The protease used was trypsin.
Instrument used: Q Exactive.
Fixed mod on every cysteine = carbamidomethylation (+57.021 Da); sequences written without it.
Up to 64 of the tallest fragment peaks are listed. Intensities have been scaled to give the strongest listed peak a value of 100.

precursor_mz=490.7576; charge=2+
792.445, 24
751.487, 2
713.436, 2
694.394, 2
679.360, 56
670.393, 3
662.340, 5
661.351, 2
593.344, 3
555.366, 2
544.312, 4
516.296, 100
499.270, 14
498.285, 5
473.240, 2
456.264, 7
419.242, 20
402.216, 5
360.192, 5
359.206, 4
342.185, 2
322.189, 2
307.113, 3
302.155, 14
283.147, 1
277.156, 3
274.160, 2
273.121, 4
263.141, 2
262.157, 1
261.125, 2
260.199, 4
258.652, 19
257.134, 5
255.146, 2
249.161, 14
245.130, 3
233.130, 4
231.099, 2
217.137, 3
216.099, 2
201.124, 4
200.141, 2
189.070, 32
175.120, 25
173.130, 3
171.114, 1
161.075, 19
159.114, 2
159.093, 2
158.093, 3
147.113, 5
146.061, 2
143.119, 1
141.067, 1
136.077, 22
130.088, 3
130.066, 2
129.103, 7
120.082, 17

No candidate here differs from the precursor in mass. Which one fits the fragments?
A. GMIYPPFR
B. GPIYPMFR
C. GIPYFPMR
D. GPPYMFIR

A, namely GMIYPPFR. b and y ion matches: 9 for A, 2 for B, 2 for C and 1 for D.

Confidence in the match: near certain
Interpreted peaks: 120.082: imm(F); 136.077: imm(Y); 158.093: y1-NH3; 161.075: a2; 175.120: y1; 189.070: b2; 217.137: int. PF-CO; 233.130: int. YP-CO; 245.130: int. PF; 249.161: int. IY-CO; 258.652: y4++; 261.125: int. YP; 274.160: a3; 277.156: int. IY; 302.155: b3; 322.189: y2; 342.185: int. PPF; 402.216: y3-NH3; 419.242: y3; 498.285: y4-H2O; 499.270: y4-NH3; 516.296: y4; 662.340: y5-NH3; 679.360: y5; 792.445: y6